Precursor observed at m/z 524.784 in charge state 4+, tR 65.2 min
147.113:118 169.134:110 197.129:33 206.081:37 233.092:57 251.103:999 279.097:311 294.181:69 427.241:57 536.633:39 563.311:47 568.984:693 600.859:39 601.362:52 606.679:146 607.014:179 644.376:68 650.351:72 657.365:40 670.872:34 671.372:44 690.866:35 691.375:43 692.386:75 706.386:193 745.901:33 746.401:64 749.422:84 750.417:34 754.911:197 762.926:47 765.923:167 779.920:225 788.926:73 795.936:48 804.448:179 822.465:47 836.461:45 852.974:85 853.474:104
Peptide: DYLPVGQRMPGTRFIAFK, 90%
Modifications: none
Explained intensity: 68%
Backbone bonds with an ion: 6 of 17
Protein's organism: Homo sapiens
Precursor neutral mass: 2095.107 Da
Stretches of unproven order: D1-Y2, G6-A16
Identified fragments: 147.113 is y(1), 294.181 is y(2), 754.911 is y(13) 2+, 804.448 is y(14) 2+, 536.633 is y(14) 3+, 852.974 is y(15) 2+, 568.984 is y(15) 3+, 606.679 is y(16) 3+, 279.097 is b(2), 745.901 is y(13)-H2O 2+, 746.401 is y(13)-NH3 2+, 795.936 is y(14)-NH3 2+, 251.103 is a(2), 169.134 is PV-CO internal, 197.129 is PV internal, 607.014 is y(16) 3+ iso1, 853.474 is y(15) 2+ iso1

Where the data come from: Organism: Homo sapiens. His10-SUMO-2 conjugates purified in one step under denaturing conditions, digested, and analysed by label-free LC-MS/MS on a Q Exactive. The sample: strain: U2OS; treatment: untreated; time: 0 h; extract: His10-SUMO-2 conjugate purification (denaturing). The digestion used trypsin. Fragmentation mode: HCD.